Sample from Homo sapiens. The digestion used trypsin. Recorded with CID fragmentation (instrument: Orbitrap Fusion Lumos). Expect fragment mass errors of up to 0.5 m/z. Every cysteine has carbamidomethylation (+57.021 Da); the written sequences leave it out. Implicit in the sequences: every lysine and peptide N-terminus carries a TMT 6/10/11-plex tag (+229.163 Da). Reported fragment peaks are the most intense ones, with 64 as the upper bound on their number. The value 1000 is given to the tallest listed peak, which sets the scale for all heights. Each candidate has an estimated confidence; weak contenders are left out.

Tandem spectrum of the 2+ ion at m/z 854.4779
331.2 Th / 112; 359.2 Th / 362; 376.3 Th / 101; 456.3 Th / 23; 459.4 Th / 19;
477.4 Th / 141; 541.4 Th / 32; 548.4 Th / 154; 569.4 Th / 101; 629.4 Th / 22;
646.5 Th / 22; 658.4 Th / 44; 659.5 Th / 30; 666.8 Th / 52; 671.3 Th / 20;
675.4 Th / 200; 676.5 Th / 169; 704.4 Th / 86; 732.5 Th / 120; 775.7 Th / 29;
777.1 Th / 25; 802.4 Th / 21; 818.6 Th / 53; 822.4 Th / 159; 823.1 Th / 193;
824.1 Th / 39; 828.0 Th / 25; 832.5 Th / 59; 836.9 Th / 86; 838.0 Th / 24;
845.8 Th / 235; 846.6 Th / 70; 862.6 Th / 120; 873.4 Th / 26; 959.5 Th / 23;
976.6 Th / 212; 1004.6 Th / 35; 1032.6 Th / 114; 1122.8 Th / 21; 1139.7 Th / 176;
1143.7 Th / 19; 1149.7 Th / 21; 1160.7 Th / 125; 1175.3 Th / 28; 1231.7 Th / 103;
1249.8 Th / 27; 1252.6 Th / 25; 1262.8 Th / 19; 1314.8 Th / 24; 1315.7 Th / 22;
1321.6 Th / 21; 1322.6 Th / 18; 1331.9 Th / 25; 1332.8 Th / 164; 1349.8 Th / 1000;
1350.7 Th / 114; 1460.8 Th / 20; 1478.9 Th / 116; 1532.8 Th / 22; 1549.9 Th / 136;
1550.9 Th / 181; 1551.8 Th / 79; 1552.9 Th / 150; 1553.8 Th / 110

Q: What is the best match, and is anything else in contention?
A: EPLYNWQATK (prob. 99%)

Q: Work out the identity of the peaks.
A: 376.3: y_1, 477.4: y_2, 548.4: y_3, 676.5: y_4, 862.6: y_5, 976.6: y_6, 1139.7: y_7, 1252.6: y_8, 1349.8: y_9, 675.4: y_9^2+, 359.2: b_1, 456.3: b_2, 569.4: b_3, 732.5: b_4, 846.6: b_5, 1032.6: b_6, 1160.7: b_7, 1231.7: b_8, 1332.8: b_9, 459.4: y_2-H2O, 658.4: y_4-H2O, 959.5: y_6-NH3, 1331.9: y_9-H2O, 1143.7: b_7-NH3, 1314.8: b_9-H2O, 331.2: a_1, 541.4: a_3, 704.4: a_4, 818.6: a_5, 1004.6: a_6, 845.8: precursor-H2O^2+, 1350.7: y_9 iso1

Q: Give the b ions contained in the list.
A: b1, b2, b3, b4, b5, b6, b7, b8 and b9.